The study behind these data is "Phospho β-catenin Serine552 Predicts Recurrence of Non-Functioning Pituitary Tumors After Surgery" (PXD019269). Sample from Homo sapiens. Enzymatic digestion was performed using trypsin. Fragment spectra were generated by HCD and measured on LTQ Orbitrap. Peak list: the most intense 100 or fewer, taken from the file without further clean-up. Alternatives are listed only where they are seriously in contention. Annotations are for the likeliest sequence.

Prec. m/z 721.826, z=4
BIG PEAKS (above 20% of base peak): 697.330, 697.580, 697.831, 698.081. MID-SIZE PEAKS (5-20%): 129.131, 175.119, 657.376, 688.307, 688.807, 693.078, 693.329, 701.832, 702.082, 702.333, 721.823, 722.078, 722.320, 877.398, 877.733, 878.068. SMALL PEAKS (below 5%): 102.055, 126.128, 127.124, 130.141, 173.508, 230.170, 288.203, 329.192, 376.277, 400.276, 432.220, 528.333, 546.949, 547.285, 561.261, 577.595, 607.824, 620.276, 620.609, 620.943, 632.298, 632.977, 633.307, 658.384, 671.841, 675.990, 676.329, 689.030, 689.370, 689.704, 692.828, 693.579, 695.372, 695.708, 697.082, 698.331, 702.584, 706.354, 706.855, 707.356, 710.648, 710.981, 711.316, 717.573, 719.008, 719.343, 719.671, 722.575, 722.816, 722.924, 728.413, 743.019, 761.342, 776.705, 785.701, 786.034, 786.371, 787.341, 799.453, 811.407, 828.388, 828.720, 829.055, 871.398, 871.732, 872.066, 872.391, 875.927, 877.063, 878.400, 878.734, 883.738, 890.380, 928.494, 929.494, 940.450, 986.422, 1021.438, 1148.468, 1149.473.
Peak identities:
immonium E 102.055
reporter 126.128
reporter 127.124
reporter 129.131
reporter 130.141
y1 175.119
intact tag 230.170
b2 400.276
y3 432.220
b3 528.333
y4 561.261
y5 632.298
b4 657.376
b4 13C 658.384
b10(2+) 671.841
y11(2+) 688.307
y11(2+) 13C 688.807
parent-H3PO4(4+) 697.330
parent-H3PO4(4+) 13C 697.580
parent-H3PO4(4+) 13C2 697.831
parent-H3PO4(4+) 13C3 698.081
b11-H3PO4(2+) 706.354
b11-H3PO4(2+) 13C 706.855
b11-H3PO4(2+) 13C2 707.356
parent-NH3(4+) 717.573
parent(4+) 721.823
parent(4+) 13C 722.078
b5 728.413
y6 761.342
y13-H3PO4(2+) 787.341
b6 799.453
y7 890.380
b7 928.494
b7 13C 929.494
y9 1148.468
y9 13C 1149.473
Candidate: [+229.1629]-GLQEAAEERES[+79.9663]AREEEEAEQER - near certain, 99%
Formula: C109[13C]4H184N34[15N]O51P
Monoisotopic mass: 2883.2723 Da
Bond coverage: 15 of 21
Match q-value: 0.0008
Source protein: Neurosecretory protein VGF (VGF, O15240)